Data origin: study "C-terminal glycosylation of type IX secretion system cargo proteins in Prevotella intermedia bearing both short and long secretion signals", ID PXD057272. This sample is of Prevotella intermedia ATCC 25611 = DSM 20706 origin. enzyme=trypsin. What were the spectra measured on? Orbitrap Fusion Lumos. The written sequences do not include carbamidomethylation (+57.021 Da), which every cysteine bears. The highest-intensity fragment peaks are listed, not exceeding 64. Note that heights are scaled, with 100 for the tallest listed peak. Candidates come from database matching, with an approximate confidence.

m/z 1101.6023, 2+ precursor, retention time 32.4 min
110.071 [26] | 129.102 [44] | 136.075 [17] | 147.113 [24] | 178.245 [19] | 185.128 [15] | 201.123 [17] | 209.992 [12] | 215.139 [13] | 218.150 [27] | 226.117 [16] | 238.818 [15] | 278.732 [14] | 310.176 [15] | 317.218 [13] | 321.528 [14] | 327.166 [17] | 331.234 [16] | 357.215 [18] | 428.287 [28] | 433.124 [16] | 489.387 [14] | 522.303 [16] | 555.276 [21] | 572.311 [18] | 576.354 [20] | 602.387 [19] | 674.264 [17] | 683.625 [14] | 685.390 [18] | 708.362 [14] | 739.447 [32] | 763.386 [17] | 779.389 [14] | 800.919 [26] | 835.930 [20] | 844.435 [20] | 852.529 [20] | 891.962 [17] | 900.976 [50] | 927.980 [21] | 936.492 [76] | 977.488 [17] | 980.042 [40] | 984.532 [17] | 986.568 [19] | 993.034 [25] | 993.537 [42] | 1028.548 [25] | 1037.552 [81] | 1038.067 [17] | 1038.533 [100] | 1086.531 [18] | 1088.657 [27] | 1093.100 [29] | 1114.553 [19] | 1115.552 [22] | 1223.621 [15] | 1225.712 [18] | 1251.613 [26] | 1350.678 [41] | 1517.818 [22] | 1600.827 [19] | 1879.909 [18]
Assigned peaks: 147.11: y1 +K; 218.15: y2 +A; 331.23: y3 +I; 602.39: y6 +SLA; 739.45: y7 +H; 852.53: y8 +L; 1088.66: y10 +HV; 1225.71: y11 +H; 1517.82: y13 +YE; 980.04: y17(2+); 1037.55: y18(2+) +D; 357.22: b3 +KDI; 572.31: b5 +TN; 685.39: b6 +L; 977.49: b8 +YE; 1114.55: b9 +H; 1251.61: b10 +H; 1350.68: b11 +V; 1600.83: b13 +LH; 800.92: b13(2+); 844.44: b14(2+) +S; 900.98: b15(2+) +L; 936.49: b16(2+) +A; 993.03: b17(2+) +I; 1028.55: b18(2+) +A; 129.10: y1-18; 201.12: y2-17; 226.12: b2-18; 555.28: b5-17; 891.96: b15-18(2+); 927.98: b16-17(2+); 984.53: b17-17(2+); 1223.62: a10; 1093.10: parent-17(2+); 185.13: LA internal; 215.14: IT internal; 110.07: immonium H; 136.08: immonium Y; 993.54: b17(2+) M+1; 1115.55: b9 M+1
Best hit: KDITNLYEHHVLHSLAIAK
Reliability: 99%
Formula: C100H160N28O28
Precursor error: -2.6 ppm
Bonds covered: 16 of 18
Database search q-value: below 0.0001
Protein: Ribosomal RNA small subunit methyltransferase G (rsmG, A0A2G8I8A8)
Location: 40-58
Species: Prevotella intermedia
Neutral mass: 2201.190 Da